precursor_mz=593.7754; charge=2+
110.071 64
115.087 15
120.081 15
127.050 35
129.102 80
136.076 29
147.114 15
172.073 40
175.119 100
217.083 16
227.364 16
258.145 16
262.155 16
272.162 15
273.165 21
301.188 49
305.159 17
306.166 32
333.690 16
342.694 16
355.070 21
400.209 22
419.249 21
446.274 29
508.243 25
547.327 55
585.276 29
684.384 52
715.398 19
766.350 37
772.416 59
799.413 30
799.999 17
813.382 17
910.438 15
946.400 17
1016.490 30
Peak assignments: y1 = 175.119, y2 = 262.155, y4 = 446.274, y5 = 547.327, y6 = 684.384, y6++ = 342.694, y7 = 799.413, y7++ = 400.209, y9++ = 508.243, b2 = 172.073, y6-H2O++ = 333.690, y8-H2O = 910.438, p-NH3++ = 585.276, internal SE = 217.083, internal ALS = 272.162, imm H = 110.071
Peptide: GNSEDHTALSR
Confidence: very high, 99%
PTMs: none
Calculated mass: 1185.5374 Da
Mass error: -1.0 ppm
Explained intensity: 48%
Bond coverage: 7 of 10
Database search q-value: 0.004
Protein match: Sorting nexin-2 (SNX2, O60749)
Location: 352-362
Species: Homo sapiens
Neutral mass: 1185.536 Da
Specificity: one end was not made by the enzyme

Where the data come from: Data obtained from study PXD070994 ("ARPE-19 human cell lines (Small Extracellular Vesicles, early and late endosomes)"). Taxon: Homo sapiens. Sample details: strain: ARPE-19; material: late endosomes; genotype: wild type. Enzyme: trypsin. Instrument for these spectra: Q Exactive HF.